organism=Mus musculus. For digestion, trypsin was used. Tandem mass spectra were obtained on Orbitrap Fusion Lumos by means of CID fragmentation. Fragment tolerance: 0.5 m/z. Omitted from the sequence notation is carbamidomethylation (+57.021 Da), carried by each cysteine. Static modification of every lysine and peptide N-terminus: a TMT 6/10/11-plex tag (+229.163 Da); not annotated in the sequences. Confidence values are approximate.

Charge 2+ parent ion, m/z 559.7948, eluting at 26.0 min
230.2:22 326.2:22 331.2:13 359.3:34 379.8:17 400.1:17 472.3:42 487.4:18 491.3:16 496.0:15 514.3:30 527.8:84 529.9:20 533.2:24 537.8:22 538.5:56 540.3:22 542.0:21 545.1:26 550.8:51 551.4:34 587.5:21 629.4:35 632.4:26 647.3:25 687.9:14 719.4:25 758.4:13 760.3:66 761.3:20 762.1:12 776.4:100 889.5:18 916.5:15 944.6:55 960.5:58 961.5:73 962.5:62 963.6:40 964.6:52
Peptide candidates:
* ELCSGPAR (99%)
Error: -0.2 ppm | Share of listed intensity explained: 41% | Source protein: Reticulon-1 (Rtn1, Q8K0T0) | Taxon: Mus musculus | Neutral mass: 1117.575 Da
Peak assignments: {"400.1": "y4", "487.4": "y5 +S", "647.3": "y6 +C", "760.3": "y7 +L", "359.3": "b1 +E", "472.3": "b2 +L", "632.4": "b3 +C", "719.4": "b4 +S", "776.4": "b5 +G", "944.6": "b7 +PA", "326.2": "y3-NH3", "758.4": "b5-H2O", "331.2": "a1", "916.5": "a7", "550.8": "p-H2O(2+)", "761.3": "y7+i"}